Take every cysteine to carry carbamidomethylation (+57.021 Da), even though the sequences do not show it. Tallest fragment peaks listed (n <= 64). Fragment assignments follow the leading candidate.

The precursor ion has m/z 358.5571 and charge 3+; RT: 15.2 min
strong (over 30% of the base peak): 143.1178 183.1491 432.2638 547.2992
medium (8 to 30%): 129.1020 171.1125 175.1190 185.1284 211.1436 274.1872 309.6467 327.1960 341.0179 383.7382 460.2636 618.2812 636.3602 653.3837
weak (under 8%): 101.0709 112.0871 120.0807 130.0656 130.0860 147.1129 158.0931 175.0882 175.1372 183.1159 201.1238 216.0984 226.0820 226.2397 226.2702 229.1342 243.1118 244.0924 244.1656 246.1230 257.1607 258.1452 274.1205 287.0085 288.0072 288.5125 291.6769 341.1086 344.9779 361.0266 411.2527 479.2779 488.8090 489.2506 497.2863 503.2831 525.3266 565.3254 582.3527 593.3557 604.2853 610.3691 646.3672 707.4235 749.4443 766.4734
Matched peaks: {"y1 +R": 175.1190, "y4 +PPR": 525.3266, "y5 +G": 582.3527, "y5^2": 291.6769, "y6 +A": 653.3837, "y6^2": 327.1960, "y7 +L": 766.4734, "y7^2": 383.7382, "y8^2 +P": 432.2638, "y8^3": 288.5125, "y9^2 +L": 488.8090, "b2 +PL": 211.1436, "y1-NH3": 158.0931, "y5-NH3": 565.3254, "y6-NH3": 636.3602, "y7-NH3": 749.4443, "a2": 183.1491, "internal-LA": 185.1284, "immonium R-NH3": 112.0871}
Top candidate: PLPLAGPPRR
Certainty: very strong, 99%
PTMs: none
Formula: C49H84N16O11
Calculated mass: 1072.6505 Da
Bonds covered: 7 of 9
Protein match: Butyrophilin subfamily 1 member A1 (BTN1A1, Q13410)
Residues: 412-421
Species: Homo sapiens
Peptide ends: one end was not made by the enzyme

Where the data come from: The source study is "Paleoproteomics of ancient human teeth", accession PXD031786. Organism: Homo sapiens. Sample conditions: material: ancient tooth. Digested with trypsin. Acquisition instrument: Orbitrap Exploris 480.